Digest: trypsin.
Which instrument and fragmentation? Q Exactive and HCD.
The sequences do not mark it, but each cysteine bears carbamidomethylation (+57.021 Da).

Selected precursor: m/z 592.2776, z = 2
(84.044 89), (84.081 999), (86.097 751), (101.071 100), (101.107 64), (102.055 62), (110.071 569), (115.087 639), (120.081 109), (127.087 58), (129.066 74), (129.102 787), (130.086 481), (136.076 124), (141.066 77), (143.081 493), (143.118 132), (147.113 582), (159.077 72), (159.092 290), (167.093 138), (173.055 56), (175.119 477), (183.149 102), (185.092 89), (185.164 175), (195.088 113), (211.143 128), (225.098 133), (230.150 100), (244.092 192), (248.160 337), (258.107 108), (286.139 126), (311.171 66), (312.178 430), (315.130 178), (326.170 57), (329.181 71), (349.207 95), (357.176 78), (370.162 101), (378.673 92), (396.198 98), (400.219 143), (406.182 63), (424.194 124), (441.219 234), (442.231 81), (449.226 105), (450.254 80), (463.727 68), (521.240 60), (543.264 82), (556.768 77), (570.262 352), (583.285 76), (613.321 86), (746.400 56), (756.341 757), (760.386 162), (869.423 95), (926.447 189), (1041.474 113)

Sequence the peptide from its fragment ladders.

The neutral mass is 1182.541 Da for the 2+ precursor at m/z 592.2776.

The y series is read from the C-terminus and starts from water plus a proton (19.018):
y1 175.119: +156.101 = R
y2 312.178: +137.059 = H
y3 441.219: +129.041 = E
y4 570.262: +129.043 = E
y5 756.341: +186.079 = W
y6 869.423: +113.082 = L/I
y7 926.447: +57.024 = G
y8 1041.474: +115.027 = D
Delta mass, final y ion to intact peptide (MH+): 142.07 = possibly A + A

b series, reading in from the N-terminus, initial value a proton (1.007):
b2 143.081: +142.074 = possibly A + A
b3 258.107: +115.026 = D
b4 315.130: +57.023 = G

Together the steps give [142.074 Da]DGLWEEHR, with each open stretch written as its mass. I and L are not distinguished.

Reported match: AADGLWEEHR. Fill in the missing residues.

142.074 = AA (calculated 142.074)
Calculated mass 1182.542 Da; observed 1182.541 Da.

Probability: 99%
Annotation: 175.119 y1+, 312.178 y2+, 441.219 y3+, 570.262 y4+, 756.341 y5+, 378.673 y5++, 869.423 y6+, 926.447 y7+, 463.727 y7++, 1041.474 y8+, 521.240 y8++, 143.081 b2+, 258.107 b3+, 315.130 b4+, 424.194 y3-NH3+, 370.162 y5-NH3++, 115.087 a2+, 173.055 internal DG, 244.092 internal ADG, 286.139 internal DGL, 357.176 internal ADGL, 84.044 Imm-E-H2O, 86.097 Imm-L/I, 102.055 Imm-E, 110.071 Imm-H, 159.092 Imm-W